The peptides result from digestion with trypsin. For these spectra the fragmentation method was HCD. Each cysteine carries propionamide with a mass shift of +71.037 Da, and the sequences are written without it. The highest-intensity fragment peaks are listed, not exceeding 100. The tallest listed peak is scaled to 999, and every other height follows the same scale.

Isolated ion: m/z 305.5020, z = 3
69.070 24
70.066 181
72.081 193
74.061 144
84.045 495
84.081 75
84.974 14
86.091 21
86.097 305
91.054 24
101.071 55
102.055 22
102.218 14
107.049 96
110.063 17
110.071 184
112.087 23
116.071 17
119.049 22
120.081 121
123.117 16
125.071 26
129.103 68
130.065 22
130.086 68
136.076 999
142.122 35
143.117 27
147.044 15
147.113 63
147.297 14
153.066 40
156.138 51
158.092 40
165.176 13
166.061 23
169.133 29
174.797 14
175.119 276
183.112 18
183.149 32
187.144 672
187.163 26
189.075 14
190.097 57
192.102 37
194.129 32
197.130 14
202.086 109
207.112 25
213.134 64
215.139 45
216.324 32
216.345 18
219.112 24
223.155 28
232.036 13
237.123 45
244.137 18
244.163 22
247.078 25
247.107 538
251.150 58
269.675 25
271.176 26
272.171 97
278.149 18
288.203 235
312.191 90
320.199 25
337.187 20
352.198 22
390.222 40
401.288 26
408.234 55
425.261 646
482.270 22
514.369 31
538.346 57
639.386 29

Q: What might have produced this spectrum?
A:
1) AGM(ox)THILR 0.95

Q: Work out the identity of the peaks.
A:
74.06	immonium T
86.10	immonium L/I
101.07	a2
110.07	immonium H
112.09	immonium R-NH3
158.09	y1-NH3
175.12	y1
269.68	y4++
271.18	y2-NH3
288.20	y2
320.20	y5++
401.29	y3
538.35	y4
639.39	y5

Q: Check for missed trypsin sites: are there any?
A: Zero missed sites.